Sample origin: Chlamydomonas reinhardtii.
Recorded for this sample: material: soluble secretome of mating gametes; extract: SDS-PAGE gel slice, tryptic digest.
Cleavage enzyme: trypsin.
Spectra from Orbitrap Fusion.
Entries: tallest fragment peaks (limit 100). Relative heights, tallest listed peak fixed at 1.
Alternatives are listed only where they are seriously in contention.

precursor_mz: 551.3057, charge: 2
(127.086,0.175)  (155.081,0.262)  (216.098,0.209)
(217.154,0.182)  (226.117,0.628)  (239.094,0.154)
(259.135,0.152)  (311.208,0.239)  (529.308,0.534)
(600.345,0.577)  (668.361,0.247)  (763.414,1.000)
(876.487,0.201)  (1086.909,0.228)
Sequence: GPALYAPVASR, probability 99%
Modifications: none
Cleavages seen: 5 of 10
From protein: F5/8 type C domain-containing protein (CHLRE_11g467632v5, A0A2K3D7I5)
Observed mass: 1100.597 Da
Order taken from the database: G1-P2, P7-R11
Peaks accounted for:
ion	m/z
a2	127.086
b2	155.081
b3	226.117
y5	529.308
y6	600.345
y7	763.414
y8	876.487